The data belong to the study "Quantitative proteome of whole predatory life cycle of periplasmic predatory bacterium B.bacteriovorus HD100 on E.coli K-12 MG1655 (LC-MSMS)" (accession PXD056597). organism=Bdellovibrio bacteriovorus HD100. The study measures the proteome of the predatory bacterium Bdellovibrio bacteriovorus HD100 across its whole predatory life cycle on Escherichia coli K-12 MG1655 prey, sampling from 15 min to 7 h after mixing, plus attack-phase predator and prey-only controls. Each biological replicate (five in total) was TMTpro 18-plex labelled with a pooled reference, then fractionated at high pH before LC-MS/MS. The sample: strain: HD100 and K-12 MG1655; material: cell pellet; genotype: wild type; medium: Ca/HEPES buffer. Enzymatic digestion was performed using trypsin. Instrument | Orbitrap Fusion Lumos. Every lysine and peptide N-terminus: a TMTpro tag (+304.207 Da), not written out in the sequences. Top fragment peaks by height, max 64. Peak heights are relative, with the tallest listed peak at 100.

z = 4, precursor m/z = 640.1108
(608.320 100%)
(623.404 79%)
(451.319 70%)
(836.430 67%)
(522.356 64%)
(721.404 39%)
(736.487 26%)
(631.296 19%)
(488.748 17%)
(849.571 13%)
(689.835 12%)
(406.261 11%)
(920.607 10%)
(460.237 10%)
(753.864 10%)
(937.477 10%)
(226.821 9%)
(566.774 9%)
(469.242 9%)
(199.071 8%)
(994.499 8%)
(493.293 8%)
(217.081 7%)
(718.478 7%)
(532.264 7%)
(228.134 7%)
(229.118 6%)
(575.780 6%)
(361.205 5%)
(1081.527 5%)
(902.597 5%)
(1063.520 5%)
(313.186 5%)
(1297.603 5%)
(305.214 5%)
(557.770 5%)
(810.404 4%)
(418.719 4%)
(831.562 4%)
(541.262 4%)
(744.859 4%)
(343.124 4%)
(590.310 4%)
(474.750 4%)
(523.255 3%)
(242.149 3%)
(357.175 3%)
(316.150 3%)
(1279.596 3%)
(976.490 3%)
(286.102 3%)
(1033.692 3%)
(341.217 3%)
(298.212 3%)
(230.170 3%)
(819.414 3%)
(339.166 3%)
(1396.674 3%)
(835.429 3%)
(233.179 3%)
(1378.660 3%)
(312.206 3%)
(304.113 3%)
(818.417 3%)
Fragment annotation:
DT-18 internal 199.071
DT internal 217.081
VQ internal 228.134
DL internal 229.118
QI internal 242.149
SSE-18 internal 286.102
IAL internal 298.212
SSE internal 304.113
intact tag 305.214
y3^2 312.206
QIA internal 313.186
SDL internal 316.150
EVQ-18 internal 339.166
VQI internal 341.217
EVQ internal 357.175
b1 406.261
y1 451.319
b2 493.293
y2 522.356
b3-18 590.310
b3 608.320
y3 623.404
y4-18 718.478
b4 721.404
y4 736.487
b5-18 818.417
y5-18 831.562
b5 836.430
y5 849.571
y6-18 902.597
y6 920.607
b6 937.477
b7-18 976.490
b7 994.499
y7 1033.692
b8-18 1063.520
b8 1081.527
b10-18 1279.596
b10 1297.603
b11-18 1378.660
b11 1396.674
Proposed sequence: TSDLDTGSSEVQIALLTAK, very high, 99%
PTMs: only the fixed ones
Explained intensity: 80%
Protein's organism: Bdellovibrio bacteriovorus
Neutral mass: 2556.414 Da
Residues whose order the peaks leave open: S9-E10